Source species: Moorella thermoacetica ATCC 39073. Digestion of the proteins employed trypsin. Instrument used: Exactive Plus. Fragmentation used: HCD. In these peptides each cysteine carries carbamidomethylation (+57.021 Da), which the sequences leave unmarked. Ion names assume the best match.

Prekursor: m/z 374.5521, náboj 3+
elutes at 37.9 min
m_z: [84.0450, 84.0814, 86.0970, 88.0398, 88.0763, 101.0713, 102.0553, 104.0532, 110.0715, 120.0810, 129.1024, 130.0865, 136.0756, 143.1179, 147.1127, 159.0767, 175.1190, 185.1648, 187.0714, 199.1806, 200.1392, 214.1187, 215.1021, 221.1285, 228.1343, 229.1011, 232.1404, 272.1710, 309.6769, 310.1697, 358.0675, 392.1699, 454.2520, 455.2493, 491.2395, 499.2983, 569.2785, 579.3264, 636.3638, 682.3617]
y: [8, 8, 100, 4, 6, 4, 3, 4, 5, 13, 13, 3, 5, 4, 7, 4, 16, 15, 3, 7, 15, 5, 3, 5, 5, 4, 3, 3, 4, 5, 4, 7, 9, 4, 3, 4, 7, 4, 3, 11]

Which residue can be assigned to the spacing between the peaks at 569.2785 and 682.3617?
For a gap of 113.0832, the match is leucine or isoleucine (L/I), with residue mass 113.0841.

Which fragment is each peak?
86.10 [imm(L/I)]; 88.04 [imm(D)]; 110.07 [imm(H)]; 175.12 [y1]; 185.16 [a2]; 200.14 [int(NI-CO)]; 214.12 [int(VN)]; 228.13 [int(NI)]; 454.25 [y4]; 455.25 [y8^2+]; 569.28 [y5]; 682.36 [y6]

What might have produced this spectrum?
IVNILDHAAR
Confidence in the match: confident
Could also be: -

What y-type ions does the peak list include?
y1, y4, y5, y6 and y8.